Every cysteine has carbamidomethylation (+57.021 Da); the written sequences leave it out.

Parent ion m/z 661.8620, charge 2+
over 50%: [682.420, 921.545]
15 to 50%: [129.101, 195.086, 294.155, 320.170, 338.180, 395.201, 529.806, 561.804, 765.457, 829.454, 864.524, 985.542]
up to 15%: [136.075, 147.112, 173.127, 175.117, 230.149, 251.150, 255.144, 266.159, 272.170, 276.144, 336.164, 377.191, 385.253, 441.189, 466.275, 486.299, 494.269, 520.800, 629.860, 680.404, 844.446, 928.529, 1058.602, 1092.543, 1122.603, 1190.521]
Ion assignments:
- y1, 175.117
- y2, 272.170
- y3, 385.253
- y4, 486.299
- y6, 682.420
- y7, 829.454
- y8, 928.529
- y9, 985.542
- y10, 1122.603
- y10 2+, 561.804
- b3, 338.180
- b4, 395.201
- b5, 494.269
- y2-NH3, 255.144
- y7-CH4SO, 765.457
- y8-CH4SO, 864.524
- y9-CH4SO, 921.545
- y10-CH4SO, 1058.602
- y10-CH4SO 2+, 529.806
- b3-H2O, 320.170
- b4-H2O, 377.191
- a2, 173.127
- a5, 466.275
- prec-CH4SO 2+, 629.860
- int HG, 195.086
- int IH, 251.150
- int HGV, 294.155
- int HGVM[+15.9949], 441.189
Candidate: SIHGVM[+15.9949]PVTIPR
Probability: 0.99
Molecular formula: C58H99N17O16S
Bond coverage: 9 of 11
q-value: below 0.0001
Protein: Peptidase U61, LD-carboxypeptidase A (Fjoh_1218, A5FKL7)
Location: 125-136
Neutral mass: 1321.709 Da

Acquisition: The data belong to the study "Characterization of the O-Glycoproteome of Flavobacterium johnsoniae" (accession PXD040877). Species of origin: Flavobacterium johnsoniae UW101. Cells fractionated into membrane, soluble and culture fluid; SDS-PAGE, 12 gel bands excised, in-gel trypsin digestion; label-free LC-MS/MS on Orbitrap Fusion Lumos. Sample details: strain: UW101; material: soluble fraction; extract: SDS-PAGE gel bands, trypsin digest. Protease for the digest: trypsin. Acquisition was done on Orbitrap Fusion Lumos.